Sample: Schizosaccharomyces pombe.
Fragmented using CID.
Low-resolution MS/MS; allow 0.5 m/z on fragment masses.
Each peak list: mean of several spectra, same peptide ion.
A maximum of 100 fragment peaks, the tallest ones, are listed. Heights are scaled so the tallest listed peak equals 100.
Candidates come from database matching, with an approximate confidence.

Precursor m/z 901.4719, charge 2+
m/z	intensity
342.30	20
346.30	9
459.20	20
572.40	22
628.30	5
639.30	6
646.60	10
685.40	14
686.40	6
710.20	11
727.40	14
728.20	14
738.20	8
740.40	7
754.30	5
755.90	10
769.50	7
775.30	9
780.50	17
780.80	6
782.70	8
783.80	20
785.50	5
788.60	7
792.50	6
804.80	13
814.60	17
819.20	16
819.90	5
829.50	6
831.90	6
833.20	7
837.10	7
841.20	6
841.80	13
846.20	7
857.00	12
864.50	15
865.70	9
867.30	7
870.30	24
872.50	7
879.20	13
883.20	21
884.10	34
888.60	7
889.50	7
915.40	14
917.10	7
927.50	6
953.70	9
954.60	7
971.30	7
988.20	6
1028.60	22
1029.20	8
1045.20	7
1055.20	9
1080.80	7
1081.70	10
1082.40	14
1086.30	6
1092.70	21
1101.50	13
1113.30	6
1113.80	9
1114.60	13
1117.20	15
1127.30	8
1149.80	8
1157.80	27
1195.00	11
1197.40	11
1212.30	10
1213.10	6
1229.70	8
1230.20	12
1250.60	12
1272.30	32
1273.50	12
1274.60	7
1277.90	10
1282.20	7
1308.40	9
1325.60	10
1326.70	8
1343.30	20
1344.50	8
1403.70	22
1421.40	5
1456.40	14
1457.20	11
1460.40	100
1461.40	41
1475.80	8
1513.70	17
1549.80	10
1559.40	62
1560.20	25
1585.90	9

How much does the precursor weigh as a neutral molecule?
Computed: 1800.929 Da. Method: (m/z − 1.00728) × 2.

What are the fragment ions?
* 346.30 = y4
* 459.20 = y5 +L
* 572.40 = y6 +I
* 685.40 = y7 +L
* 814.60 = y8 +E
* 915.40 = y9 +T
* 1028.60 = y10 +I
* 1157.80 = y11 +E
* 1272.30 = y12 +D
* 1403.70 = y13 +M
* 1460.40 = y14 +G
* 1559.40 = y15 +V
* 780.50 = y15^2
* 342.30 = b3 +NQV
* 988.20 = b9
* 1513.70 = b14
* 870.30 = b8-17
* 971.30 = b9-17
* 1325.60 = b12-18
* 686.40 = y7 13C
* 1273.50 = y12 13C
* 1326.70 = b12-18 13C
* 1461.40 = y14 13C

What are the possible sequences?
NQVGMDEITELILGAAK - almost certain, 99%

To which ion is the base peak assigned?
m/z 1460.40, ion y14, the last 14 residues (GMDEITELILGAAK), charge 1+.

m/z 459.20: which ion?
m/z 459.20 is assigned as y5, that is, the last 5 residues (LGAAK), charge 1+.